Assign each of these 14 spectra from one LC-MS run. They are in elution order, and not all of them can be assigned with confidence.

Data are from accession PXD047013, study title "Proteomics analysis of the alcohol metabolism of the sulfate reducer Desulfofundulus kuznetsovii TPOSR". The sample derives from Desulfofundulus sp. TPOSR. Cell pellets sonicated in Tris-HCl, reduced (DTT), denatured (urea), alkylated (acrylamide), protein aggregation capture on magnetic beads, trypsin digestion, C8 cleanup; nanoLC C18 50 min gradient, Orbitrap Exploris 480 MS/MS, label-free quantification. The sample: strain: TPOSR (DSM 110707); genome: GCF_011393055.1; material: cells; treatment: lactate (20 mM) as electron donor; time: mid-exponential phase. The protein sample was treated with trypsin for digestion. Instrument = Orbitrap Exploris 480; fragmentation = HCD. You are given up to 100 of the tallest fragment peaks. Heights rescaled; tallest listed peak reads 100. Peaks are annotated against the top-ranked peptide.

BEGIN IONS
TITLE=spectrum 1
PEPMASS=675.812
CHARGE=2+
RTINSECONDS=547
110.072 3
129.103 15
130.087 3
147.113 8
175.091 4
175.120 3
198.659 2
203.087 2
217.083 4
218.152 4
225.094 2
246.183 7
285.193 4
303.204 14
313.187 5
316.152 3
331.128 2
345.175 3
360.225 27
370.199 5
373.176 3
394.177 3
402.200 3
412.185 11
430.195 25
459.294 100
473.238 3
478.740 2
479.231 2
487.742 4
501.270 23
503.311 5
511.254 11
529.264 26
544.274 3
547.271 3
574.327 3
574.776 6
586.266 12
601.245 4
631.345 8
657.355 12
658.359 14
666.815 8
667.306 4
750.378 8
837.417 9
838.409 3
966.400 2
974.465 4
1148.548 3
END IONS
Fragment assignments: 147.113 y1, 218.152 y2, 750.378 y7, 837.417 y8, 974.465 y9, 487.742 y9^2+, 1148.548 y11, 574.776 y11^2+, 203.087 b2, 601.245 b6, 129.103 y1-H2O, 130.087 y1-NH3, 478.740 y9-H2O^2+, 479.231 y9-NH3^2+, 175.091 a2, 666.815 precursor-H2O^2+, 667.306 precursor-NH3^2+, 110.072 H immonium
Proposed sequence: AMSSHSPNYSAAK
Assignment confidence: almost certain, 99%
Calculated mass: 1349.6034 Da
Bond coverage: 6 of 12
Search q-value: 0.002
Stretches of unproven order: A1-M2, P7-A11

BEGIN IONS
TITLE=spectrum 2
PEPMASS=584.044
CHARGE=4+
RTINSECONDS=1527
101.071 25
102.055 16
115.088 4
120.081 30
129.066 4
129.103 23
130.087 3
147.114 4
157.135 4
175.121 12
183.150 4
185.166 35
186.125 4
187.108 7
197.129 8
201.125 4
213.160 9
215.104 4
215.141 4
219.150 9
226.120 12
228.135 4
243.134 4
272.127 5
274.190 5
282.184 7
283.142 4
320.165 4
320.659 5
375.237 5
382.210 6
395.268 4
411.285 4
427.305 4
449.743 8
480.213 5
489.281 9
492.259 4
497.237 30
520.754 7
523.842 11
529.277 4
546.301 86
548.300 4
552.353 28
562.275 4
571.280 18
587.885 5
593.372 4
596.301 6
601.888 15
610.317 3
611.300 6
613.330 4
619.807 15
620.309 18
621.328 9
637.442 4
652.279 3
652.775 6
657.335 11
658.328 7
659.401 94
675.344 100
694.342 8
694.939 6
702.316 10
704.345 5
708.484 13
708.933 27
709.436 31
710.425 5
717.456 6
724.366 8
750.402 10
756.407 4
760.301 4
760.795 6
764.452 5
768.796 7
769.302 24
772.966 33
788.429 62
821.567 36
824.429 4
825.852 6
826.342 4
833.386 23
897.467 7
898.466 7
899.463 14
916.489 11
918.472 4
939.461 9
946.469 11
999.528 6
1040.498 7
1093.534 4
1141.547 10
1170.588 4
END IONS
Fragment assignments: 147.114 y1, 824.429 y7, 939.461 y8, 1040.498 y9, 520.754 y9^2+, 1141.547 y10, 571.280 y10^2+, 694.342 y12^2+, 704.345 b6, 833.386 b7, 946.469 b8, 1093.534 b9, 129.103 y1-H2O, 130.087 y1-NH3, 562.275 y10-H2O^2+, 918.472 a8, 102.055 E immonium, 120.081 F immonium
Proposed sequence: MRE[Methyl]VSSELFVTTDDGSYVRK
Assignment confidence: less likely, 20%
Not ruled out: MR[Methyl]EVSSELFVTTDDGSYVRK (less likely, 15%)
Localization is not certain.

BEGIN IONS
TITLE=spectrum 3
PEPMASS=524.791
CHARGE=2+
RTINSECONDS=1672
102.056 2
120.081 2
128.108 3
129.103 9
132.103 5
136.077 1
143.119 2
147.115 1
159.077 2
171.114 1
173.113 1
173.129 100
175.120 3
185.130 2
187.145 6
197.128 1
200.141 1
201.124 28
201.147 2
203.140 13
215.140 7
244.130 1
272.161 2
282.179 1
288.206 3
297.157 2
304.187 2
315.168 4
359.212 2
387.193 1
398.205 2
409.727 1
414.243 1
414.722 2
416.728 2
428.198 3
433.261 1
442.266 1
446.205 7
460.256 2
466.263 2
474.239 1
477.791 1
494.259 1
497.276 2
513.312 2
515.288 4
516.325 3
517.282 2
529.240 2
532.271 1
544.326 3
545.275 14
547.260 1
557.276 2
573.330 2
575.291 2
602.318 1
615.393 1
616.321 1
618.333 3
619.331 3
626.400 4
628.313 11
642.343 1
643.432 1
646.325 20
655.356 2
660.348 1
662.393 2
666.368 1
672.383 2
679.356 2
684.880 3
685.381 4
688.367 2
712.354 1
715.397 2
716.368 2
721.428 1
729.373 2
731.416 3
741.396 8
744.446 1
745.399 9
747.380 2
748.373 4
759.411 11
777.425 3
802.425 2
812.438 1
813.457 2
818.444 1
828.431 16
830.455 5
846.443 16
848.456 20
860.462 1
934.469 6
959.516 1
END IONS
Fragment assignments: 203.140 y2, 304.187 y3, 662.393 y6, 777.425 y7, 848.456 y8, 201.124 b2, 272.161 b3, 387.193 b4, 515.288 b5, 646.325 b6, 745.399 b7, 846.443 b8, 959.516 b9, 185.130 y2-H2O, 759.411 y7-H2O, 830.455 y8-H2O, 497.276 b5-H2O, 628.313 b6-H2O, 828.431 b8-H2O, 414.722 b8-H2O^2+, 173.129 a2, 618.333 a6, 818.444 a8, 187.145 int TL-CO, 197.128 int TL-H2O, 215.140 int TL, 244.130 int DK, 315.168 int ADK, 359.212 int KMV, 446.205 int ADKM, 474.239 int DKMV
Proposed sequence: SIADKMVTLA
Assignment confidence: almost certain, 99%
Calculated mass: 1047.5634 Da
Bond coverage: 8 of 9
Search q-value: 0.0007
Stretches of unproven order: S1-I2

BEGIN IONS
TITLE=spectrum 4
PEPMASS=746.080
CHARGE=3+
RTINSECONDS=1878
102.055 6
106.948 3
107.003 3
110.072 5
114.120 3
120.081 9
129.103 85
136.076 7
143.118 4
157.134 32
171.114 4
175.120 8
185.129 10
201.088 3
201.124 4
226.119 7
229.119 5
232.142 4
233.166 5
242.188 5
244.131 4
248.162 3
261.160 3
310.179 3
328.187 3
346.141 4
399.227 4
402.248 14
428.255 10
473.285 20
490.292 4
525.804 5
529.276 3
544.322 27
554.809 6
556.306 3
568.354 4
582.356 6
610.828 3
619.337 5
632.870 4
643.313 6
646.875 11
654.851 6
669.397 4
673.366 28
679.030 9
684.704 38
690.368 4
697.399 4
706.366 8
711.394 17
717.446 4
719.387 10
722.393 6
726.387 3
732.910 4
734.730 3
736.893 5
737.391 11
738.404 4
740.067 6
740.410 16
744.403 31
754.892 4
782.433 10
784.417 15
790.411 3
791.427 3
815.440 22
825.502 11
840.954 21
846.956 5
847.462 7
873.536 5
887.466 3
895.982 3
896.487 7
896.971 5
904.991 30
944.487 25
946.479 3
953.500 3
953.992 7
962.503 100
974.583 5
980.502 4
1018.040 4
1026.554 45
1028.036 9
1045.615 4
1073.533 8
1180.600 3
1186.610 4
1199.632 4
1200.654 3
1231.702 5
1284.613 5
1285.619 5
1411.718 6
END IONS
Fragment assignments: 944.487 y10, 1073.533 y11, 1186.610 y12, 1411.718 y14, 706.366 y14^2+, 784.417 y15^2+, 840.954 y16^2+, 904.991 y17^2+, 962.503 y18^2+, 1026.554 y19^2+, 684.704 y19^3+, 185.129 b2, 428.255 b4, 556.306 b5, 669.397 b6, 825.502 b7, 525.804 b9^2+, 582.356 b10^2+, 646.875 b11^2+, 711.394 b12^2+, 782.433 b14^2+, 953.500 b18^2+, 143.118 y1-H2O, 201.124 y2-NH3, 328.187 y7-H2O^2+, 399.227 y9-H2O^2+, 895.982 y17-H2O^2+, 896.487 y17-NH3^2+, 953.992 y18-NH3^2+, 1018.040 y19-NH3^2+, 738.404 b13-NH3^2+, 157.134 a2, 740.067 precursor-H2O^3+, 740.410 precursor-NH3^3+, 171.114 int GL, 201.088 int EA, 226.119 int PQ, 242.188 int LK, 102.055 E immonium
Proposed sequence: ALKDQLRPQLEEAAE[Methyl]AAGLGK[Methyl]
Assignment confidence: less likely, 25%
Not ruled out: ALKDQLRPQLEE[Methyl]AAE[Methyl]AAGLGK (less likely, 10%)
Localization is not certain.

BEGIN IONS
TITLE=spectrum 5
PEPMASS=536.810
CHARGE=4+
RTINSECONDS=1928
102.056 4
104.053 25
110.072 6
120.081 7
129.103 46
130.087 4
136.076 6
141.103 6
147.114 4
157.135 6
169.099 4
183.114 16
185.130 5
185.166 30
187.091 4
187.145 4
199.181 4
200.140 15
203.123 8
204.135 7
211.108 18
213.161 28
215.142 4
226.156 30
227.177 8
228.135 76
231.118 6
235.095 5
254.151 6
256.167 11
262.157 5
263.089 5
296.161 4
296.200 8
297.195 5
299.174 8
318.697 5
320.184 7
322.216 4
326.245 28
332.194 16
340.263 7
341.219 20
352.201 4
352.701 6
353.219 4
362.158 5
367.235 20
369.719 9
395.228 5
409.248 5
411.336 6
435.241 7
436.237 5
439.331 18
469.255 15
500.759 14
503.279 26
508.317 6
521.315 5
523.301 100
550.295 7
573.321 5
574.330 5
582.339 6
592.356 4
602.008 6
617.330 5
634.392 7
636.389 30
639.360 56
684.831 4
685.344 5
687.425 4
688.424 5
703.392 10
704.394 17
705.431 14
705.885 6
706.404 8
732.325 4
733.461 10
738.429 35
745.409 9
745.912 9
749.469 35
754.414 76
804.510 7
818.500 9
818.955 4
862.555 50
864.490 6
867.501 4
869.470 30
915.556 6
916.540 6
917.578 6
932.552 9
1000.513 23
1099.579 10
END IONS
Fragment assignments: no assignments
Proposed sequence: not identified

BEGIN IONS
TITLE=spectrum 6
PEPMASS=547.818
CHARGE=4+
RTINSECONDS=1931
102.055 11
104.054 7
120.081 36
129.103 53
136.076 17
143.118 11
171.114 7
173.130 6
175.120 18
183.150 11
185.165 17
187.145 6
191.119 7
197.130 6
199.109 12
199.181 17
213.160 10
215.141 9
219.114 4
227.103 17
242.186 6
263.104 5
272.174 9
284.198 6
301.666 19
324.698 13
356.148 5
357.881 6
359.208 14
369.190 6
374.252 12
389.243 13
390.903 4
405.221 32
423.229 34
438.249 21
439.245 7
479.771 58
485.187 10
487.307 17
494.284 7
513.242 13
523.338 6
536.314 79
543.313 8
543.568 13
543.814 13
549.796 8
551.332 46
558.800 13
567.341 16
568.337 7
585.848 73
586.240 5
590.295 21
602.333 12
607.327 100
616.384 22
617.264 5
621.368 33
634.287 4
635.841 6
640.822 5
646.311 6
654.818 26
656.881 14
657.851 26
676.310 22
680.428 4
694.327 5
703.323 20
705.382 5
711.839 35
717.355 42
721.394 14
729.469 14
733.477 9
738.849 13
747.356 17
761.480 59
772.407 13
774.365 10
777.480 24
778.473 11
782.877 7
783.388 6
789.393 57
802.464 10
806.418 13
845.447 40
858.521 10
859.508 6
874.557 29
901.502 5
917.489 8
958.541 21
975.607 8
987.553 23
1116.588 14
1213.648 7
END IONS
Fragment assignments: 175.120 y1, 374.252 y3, 616.384 y5, 729.469 y6, 858.521 y7, 987.553 y8, 494.284 y8^2+, 1116.588 y9, 558.800 y9^2+, 1213.648 y10, 607.327 y10^2+, 405.221 y10^3+, 657.851 y11^2+, 438.249 b4, 551.332 b5, 324.698 b6^2+, 761.480 b7, 874.557 b8, 975.607 b9, 549.796 y9-H2O^2+, 705.382 y12-H2O^2+, 656.881 b12-H2O^2+, 721.394 b13-H2O^2+, 197.130 a2, 523.338 a5, 733.477 a7, 543.313 precursor-H2O^4+, 543.568 precursor-NH3^4+, 356.148 int PEE, 102.055 E immonium, 543.814 precursor-NH3^4+ M+1
Proposed sequence: [Glu->pyro-Glu]-EIGRIPLLTPEEEIELAKR
Assignment confidence: more likely than not, 70%

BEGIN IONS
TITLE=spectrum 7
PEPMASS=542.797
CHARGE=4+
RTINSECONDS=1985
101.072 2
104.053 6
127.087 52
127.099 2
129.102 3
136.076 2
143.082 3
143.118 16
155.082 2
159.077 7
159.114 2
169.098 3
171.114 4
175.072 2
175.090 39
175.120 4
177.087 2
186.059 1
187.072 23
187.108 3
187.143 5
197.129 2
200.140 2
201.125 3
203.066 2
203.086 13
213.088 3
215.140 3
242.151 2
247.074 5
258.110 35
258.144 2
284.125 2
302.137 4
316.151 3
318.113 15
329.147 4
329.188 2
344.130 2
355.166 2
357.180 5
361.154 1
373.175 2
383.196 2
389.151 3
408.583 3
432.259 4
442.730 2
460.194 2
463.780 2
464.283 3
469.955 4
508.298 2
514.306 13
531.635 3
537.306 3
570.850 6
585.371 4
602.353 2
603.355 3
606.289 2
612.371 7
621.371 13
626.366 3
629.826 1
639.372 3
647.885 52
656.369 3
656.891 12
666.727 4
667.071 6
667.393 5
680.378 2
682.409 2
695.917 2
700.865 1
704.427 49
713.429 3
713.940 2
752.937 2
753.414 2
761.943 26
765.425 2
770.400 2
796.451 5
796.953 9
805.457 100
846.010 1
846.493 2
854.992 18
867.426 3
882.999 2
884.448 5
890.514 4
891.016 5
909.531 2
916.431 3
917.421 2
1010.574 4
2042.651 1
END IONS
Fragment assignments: 175.120 y1, 585.371 y5, 463.780 y8^2+, 514.306 y9^2+, 570.850 y10^2+, 612.371 y11^2+, 408.583 y11^3+, 647.885 y12^2+, 432.259 y12^3+, 704.427 y13^2+, 469.955 y13^3+, 761.943 y14^2+, 508.298 y14^3+, 805.457 y15^2+, 537.306 y15^3+, 854.992 y16^2+, 890.514 y17^2+, 203.086 b2, 318.113 b3, 389.151 b4, 460.194 b5, 909.531 y8-NH3, 1010.574 y9-NH3, 603.355 y11-H2O^2+, 639.372 y12-NH3^2+, 695.917 y13-NH3^2+, 752.937 y14-H2O^2+, 796.451 y15-H2O^2+, 796.953 y15-NH3^2+, 175.090 a2, 361.154 a4, 127.087 int AT[Dehydrated]-CO, 143.082 int AA, 143.118 int AV-CO, 155.082 int AT[Dehydrated], 159.077 int TG, 159.114 int VS-CO, 169.098 int VS-H2O, 171.114 int AV, 175.072 int SD-CO, 187.072 int DA, 187.108 int VS, 187.143 int IT-CO, 197.129 int T[Dehydrated]I, 203.066 int SD, 215.140 int IT, 242.151 int AAV, 247.074 int MD, 258.110 int DAA, 258.144 int AVS, 284.125 int VSD-H2O, 302.137 int VSD, 316.151 int SDL, 357.180 int DAAV, 373.175 int AVSD, 383.196 int DLAT[Dehydrated], 101.072 Q immonium, 104.053 M immonium, 891.016 y17^2+ M+1
Proposed sequence: AMDAAVSDLAT[Dehydrated]ITGQRPVITR
Assignment confidence: more likely than not, 75%
Not ruled out: AMDAAVSD[Dehydrated]LATITGQRPVITR (less likely, 10%)
Localization is not certain.

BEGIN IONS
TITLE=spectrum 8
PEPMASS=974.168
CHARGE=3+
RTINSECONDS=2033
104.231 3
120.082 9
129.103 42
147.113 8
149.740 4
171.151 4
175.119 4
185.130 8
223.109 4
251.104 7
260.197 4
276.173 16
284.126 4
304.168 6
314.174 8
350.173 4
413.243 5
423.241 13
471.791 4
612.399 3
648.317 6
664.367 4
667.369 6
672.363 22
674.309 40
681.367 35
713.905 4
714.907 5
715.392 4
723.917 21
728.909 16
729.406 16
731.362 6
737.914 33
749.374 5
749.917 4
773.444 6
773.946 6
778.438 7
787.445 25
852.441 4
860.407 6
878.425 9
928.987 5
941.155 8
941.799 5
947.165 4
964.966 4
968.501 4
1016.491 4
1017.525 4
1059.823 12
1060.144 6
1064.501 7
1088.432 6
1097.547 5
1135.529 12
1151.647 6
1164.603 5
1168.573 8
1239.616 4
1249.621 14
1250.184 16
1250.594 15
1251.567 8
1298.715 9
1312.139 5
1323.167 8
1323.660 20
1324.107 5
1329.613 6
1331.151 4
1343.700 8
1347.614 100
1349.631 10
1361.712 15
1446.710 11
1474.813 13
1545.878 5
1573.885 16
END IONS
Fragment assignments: no assignments
Proposed sequence: unknown

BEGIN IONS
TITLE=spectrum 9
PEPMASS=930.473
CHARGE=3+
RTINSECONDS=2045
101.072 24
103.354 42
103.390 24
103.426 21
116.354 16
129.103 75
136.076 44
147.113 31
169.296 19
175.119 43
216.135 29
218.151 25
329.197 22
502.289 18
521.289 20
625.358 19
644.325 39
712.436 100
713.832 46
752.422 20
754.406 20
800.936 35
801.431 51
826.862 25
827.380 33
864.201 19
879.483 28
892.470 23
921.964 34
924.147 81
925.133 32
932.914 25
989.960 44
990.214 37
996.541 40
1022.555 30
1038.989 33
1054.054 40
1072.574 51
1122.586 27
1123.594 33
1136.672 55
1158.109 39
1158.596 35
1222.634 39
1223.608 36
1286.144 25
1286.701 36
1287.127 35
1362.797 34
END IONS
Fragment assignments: 175.119 y1, 502.289 y4, 712.436 y6, 1136.672 y10, 996.541 y16^2+, 1054.054 y17^2+, 1122.586 y18^2+, 1158.109 y19^2+, 1222.634 y20^2+, 1287.127 y21^2+, 216.135 b2, 713.832 b11^2+, 826.862 b13^2+, 932.914 b15^2+, 1038.989 b17^2+, 924.147 precursor-H2O^3+, 136.076 Y immonium
Proposed sequence: SKEEAHDYRYFPEPDLVPLVIDR via the M+1 peak
Assignment confidence: almost certain, 99%
Calculated mass: 2787.3868 Da
Bond coverage: 12 of 22
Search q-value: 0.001
Stretches of unproven order: S1-K2, Y8-F11, P12-E13, P14-D15, L16-V17, P18-L19, V20-D22

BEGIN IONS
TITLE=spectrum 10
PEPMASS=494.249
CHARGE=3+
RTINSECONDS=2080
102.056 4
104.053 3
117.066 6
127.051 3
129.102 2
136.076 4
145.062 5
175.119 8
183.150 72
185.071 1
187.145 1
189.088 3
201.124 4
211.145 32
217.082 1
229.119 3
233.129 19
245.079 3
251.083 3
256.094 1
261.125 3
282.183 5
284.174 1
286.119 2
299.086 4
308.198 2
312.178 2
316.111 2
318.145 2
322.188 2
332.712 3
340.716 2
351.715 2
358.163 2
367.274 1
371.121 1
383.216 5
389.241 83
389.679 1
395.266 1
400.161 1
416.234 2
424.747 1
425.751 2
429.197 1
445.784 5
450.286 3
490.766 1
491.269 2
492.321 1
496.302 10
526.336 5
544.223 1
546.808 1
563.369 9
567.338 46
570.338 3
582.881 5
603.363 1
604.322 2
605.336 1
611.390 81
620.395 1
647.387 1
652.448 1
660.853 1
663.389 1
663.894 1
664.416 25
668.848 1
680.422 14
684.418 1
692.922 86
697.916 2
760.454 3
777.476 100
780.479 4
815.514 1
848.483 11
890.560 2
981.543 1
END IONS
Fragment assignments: 175.119 y1, 322.188 y2, 450.286 y3, 563.369 y4, 282.183 y4^2+, 664.416 y5, 332.712 y5^2+, 425.751 y6^2+, 604.322 y9^2+, 668.848 y10^2+, 145.062 b2, 371.121 b4, 647.387 y5-NH3, 546.808 y8-H2O^2+, 127.051 b2-H2O, 256.094 b3-H2O, 117.066 a2, 102.056 E immonium, 104.053 M immonium
Proposed sequence: GSED[Dehydrated]IM[Oxidation]WTIKFR
Assignment confidence: less likely, 25%
Not ruled out: GSED[Dehydrated]IMW[Oxidation]TIKFR (less likely, 5%)
Localization is not certain.

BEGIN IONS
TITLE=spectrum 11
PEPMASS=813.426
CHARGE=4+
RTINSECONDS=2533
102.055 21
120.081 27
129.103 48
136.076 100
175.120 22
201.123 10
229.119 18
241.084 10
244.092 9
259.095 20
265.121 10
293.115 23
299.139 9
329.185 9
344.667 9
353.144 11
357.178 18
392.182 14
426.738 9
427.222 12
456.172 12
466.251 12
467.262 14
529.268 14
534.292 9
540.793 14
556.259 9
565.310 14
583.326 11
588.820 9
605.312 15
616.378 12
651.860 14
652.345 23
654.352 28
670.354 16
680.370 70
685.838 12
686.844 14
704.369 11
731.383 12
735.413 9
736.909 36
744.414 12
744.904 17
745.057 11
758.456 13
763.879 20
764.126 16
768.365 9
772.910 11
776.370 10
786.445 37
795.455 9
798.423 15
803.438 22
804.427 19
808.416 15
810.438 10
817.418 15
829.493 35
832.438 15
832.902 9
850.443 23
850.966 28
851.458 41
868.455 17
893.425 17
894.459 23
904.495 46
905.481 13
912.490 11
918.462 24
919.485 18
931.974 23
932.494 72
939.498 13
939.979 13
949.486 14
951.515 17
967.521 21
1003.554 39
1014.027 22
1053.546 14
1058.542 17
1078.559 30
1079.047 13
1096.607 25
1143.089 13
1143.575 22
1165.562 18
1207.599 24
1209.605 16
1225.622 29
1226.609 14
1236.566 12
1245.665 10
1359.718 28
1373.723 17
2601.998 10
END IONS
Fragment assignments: 175.120 y1, 803.438 y7, 904.495 y8, 1373.723 y13, 939.498 y17^2+, 654.352 b6, 426.738 b8^2+, 951.515 b9, 540.793 b10^2+, 1209.605 b11, 605.312 b11^2+, 686.844 b12^2+, 768.365 b13^2+, 832.902 b14^2+, 735.413 y14-NH3^2+, 467.262 b9-H2O^2+, 102.055 E immonium, 136.076 Y immonium
Proposed sequence: RPEIASPTVEEYYEVLGGEILTGSENLKR via the M+1 peak
Assignment confidence: more likely than not, 80%
Not ruled out: RPEISAPTVEEYYEVLGGEILTGSENLKR via the M+1 peak (less likely, 5%)
Two adjacent residues could be the other way round.

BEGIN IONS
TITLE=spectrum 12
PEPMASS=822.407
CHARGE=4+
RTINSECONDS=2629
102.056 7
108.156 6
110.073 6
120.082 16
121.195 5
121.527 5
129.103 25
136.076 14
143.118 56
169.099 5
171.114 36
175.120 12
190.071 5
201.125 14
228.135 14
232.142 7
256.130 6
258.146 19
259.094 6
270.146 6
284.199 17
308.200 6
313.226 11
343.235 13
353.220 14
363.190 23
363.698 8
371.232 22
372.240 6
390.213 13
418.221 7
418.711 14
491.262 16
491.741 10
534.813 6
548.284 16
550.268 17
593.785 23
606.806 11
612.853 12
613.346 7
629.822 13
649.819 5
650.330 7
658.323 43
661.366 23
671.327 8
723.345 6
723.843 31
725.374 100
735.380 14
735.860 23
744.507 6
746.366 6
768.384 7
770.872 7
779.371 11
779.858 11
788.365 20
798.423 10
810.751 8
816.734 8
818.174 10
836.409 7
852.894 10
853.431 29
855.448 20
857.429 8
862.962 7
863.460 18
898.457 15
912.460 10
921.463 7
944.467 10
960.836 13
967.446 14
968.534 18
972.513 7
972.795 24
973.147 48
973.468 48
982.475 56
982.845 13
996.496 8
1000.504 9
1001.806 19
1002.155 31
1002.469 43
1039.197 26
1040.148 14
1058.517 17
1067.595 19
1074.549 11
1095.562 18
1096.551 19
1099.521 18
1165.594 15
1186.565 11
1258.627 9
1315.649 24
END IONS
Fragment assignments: no assignments
Proposed sequence: no peptide assigned

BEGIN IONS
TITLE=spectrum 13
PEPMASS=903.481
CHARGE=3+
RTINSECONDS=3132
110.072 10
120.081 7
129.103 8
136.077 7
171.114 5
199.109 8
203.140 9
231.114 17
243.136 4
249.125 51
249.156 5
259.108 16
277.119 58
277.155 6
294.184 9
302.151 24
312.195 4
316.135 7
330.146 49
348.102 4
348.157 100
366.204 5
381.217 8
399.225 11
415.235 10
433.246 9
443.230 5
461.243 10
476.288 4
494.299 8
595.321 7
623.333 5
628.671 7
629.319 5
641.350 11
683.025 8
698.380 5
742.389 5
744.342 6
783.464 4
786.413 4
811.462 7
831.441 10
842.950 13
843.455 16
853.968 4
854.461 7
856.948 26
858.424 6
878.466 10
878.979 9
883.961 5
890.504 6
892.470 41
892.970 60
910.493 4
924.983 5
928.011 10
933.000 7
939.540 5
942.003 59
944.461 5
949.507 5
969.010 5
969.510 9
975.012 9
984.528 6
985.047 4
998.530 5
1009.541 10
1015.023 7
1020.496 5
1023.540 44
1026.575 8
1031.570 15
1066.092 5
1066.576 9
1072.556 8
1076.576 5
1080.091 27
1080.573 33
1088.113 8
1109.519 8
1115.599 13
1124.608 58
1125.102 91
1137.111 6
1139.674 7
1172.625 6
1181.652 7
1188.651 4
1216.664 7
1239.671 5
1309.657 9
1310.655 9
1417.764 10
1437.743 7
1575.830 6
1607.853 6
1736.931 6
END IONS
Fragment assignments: 203.140 y2, 366.204 y3, 831.441 y8, 1309.657 y12, 1437.743 y13, 1607.853 y15, 969.010 y18^2+, 1124.608 y21^2+, 1216.664 y23^2+, 277.119 b2, 348.157 b3, 461.243 b4, 1115.599 y21-H2O^2+, 1172.625 y22-NH3^2+, 259.108 b2-H2O, 330.146 b3-H2O, 443.230 b4-H2O, 1009.541 b19-H2O^2+, 249.125 a2, 433.246 a4, 294.184 int LPT-H2O, 312.195 int LPT, 399.225 int PTLS, 641.350 int PTLSIE, 110.072 H immonium, 120.081 F immonium, 136.077 Y immonium, 969.510 y18^2+ M+1, 1125.102 y21^2+ M+1, 1310.655 y12 M+1
Proposed sequence: EFALPTLSIEGLKSLYDTGHAVYLA
Assignment confidence: highly likely, 90%
Calculated mass: 2707.4109 Da
Bond coverage: 10 of 24
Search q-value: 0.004
Stretches of unproven order: E1-F2, P5-L7, S8-E10, G11-L12, S14-D17, T18-V22, L24-A25

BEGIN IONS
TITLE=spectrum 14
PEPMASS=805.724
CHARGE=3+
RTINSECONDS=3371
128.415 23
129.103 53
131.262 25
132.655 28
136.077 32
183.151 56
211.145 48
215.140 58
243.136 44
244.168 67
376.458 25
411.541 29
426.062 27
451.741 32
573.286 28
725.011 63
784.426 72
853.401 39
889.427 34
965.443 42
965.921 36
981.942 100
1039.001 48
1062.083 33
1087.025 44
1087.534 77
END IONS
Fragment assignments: 244.168 y2, 853.401 y15^2+, 1087.025 y20^2+, 243.136 b2, 129.103 y1-H2O, 215.140 a2, 1087.534 y20^2+ M+1
Proposed sequence: LEPLADAPFEFTEEIFGGAVPK, carrying a calcium ion in place of two protons (+37.947 Da) at an undetermined site
Assignment confidence: about even, 40%